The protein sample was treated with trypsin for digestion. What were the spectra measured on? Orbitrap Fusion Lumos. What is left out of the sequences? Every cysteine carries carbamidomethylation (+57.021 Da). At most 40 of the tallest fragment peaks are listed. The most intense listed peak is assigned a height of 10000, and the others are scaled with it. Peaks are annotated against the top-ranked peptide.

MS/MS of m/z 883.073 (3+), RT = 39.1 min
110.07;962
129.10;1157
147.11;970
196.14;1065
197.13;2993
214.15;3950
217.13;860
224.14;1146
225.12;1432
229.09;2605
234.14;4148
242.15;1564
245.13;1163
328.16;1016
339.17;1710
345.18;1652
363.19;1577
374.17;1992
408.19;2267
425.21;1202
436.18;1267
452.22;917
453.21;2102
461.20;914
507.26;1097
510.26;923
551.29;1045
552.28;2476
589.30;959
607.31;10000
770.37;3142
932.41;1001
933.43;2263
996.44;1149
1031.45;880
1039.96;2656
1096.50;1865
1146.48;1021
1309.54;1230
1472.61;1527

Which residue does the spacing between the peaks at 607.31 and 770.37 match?
The peaks are 163.06 apart, matching tyrosine (Y) with residue mass 163.06.

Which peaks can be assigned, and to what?
147.11 = y1 +K, 234.14 = y2 +S, 363.19 = y3 +E, 510.26 = y4 +F, 607.31 = y5 +P, 770.37 = y6 +Y, 933.43 = y7 +Y, 1096.50 = y8 +Y, 932.41 = y15²⁺, 996.44 = y17²⁺ +GA, 1039.96 = y18²⁺ +S, 242.15 = b2 +QL, 129.10 = y1-H2O, 345.18 = y3-H2O, 589.30 = y5-H2O, 1031.45 = y18-NH3²⁺, 224.14 = b2-H2O, 225.12 = b2-NH3, 339.17 = b3-NH3, 452.22 = b4-H2O, 453.21 = b4-NH3, 551.29 = b5-H2O, 552.28 = b5-NH3, 214.15 = a2, 217.13 = int(PF-CO), 229.09 = int(NN), 245.13 = int(PF), 328.16 = int(NNV), 374.17 = int(PFE), 408.19 = int(YPF), 461.20 = int(PFES), 110.07 = imm. H

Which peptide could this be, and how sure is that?
QLNNVSGASSLNDNHYYYPFESK
Confidence: 99%